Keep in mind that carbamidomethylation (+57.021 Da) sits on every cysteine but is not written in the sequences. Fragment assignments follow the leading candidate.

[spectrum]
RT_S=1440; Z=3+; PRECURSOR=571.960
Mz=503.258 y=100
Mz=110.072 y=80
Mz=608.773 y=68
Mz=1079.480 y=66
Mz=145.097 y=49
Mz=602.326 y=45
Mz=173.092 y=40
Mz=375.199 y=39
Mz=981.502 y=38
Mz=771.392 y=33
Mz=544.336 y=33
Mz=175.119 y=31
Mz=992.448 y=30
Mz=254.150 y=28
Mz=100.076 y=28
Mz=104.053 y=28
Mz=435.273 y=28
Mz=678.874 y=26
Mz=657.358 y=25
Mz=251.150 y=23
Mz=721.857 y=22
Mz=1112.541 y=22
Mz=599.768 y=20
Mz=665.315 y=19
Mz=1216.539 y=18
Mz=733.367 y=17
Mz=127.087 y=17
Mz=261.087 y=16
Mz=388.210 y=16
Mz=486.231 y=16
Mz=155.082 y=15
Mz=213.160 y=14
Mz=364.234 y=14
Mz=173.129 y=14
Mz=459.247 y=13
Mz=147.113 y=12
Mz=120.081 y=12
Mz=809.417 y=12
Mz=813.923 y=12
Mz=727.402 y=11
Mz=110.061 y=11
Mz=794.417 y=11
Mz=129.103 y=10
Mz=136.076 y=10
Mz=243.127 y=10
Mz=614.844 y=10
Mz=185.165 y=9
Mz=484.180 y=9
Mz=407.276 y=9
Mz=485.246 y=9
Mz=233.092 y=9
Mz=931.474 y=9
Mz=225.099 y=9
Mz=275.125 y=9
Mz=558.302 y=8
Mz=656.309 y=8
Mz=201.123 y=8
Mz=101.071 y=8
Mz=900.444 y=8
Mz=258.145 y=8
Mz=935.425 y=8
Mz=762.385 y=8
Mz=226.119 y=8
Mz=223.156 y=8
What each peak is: 175.119 y1 +R, 375.199 y3 +AE, 503.258 y4 +Q, 602.326 y5 +V, 733.367 y6 +M, 935.425 y8 +SD, 992.448 y9 +G, 1079.480 y10 +S, 1216.539 y11 +H, 608.773 y11^2+, 665.315 y12^2+ +L, 721.857 y13^2+ +I, 771.392 y14^2+ +V, 173.092 b2 +AT, 981.502 b10, 1112.541 b11 +M, 485.246 y4-H2O, 486.231 y4-NH3, 243.127 y4-H2O^2+, 599.768 y11-H2O^2+, 656.309 y12-H2O^2+, 762.385 y14-H2O^2+, 155.082 b2-H2O, 254.150 b3-H2O, 145.097 a2, 173.129 TV-CO internal, 185.165 VI-CO internal, 201.123 TV internal, 213.160 VI internal, 223.156 LH-CO internal, 225.099 HS internal, 251.150 LH internal, 364.234 ILH internal, 101.071 Q immonium, 104.053 M immonium, 110.072 H immonium
Peptide call: ATVILHSGSDMVQAER, 99%
Modifications: none
Molecular formula: C71H120N22O25S
Calculated monoisotopic mass: 1712.8516 Da
Bond coverage: 12 of 15
Protein match: Complement C3 (C3, P01024)
Residues: 328-343
Species: Homo sapiens
Order taken from the database: A1-T2, S9-D10, A14-E15

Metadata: The sample was taken from Homo sapiens. Experimental condition: material: blood plasma. Fragment ions were generated by HCD.